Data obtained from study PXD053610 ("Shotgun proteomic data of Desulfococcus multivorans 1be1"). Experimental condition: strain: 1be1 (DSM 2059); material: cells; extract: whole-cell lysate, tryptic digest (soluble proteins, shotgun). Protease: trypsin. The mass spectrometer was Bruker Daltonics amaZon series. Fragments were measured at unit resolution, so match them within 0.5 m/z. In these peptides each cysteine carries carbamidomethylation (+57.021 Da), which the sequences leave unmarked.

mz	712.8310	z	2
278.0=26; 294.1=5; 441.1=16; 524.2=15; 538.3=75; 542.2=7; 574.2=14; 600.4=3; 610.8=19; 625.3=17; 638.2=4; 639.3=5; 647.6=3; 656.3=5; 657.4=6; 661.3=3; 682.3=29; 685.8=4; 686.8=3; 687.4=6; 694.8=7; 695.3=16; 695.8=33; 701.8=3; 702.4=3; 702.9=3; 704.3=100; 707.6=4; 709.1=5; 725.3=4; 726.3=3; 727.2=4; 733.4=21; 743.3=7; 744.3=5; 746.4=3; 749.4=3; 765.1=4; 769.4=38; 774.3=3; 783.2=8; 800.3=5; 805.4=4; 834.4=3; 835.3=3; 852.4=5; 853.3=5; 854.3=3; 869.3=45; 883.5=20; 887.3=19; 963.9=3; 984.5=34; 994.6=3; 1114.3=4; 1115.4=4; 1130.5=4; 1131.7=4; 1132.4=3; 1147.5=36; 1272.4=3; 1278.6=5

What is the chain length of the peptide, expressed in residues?
Peptide length = 12 residues.

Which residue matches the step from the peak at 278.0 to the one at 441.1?
The match is tyrosine (Y): gap 163.1, residue mass 163.1.

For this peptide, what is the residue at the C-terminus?
Lysine, symbol K.

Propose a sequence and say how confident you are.
YNYTNSGSPFFK, very high, 99%

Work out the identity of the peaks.
b2 (278.0), y2 (294.1), b3 (441.1), b4-H2O (524.2), y4 (538.3), b4 (542.2), y10^2 (574.2), y5 (625.3), b5-H2O (638.2), b5-NH3 (639.3), b5 (656.3), y6 (682.3), parent-H2O^2 (704.3), b6-H2O (725.3), b6 (743.3), y7 (769.4), b7-NH3 (783.2), b7 (800.3), b8-H2O (869.3), y8 (883.5), b8 (887.3), y9 (984.5), y10-NH3 (1130.5), y10 (1147.5), b11 (1278.6)

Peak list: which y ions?
y2, y4, y5, y6, y7, y8, y9 and y10.

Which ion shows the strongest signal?
Assignment for m/z 704.3: parent-H2O^2, i.e. the whole peptide after loss of water.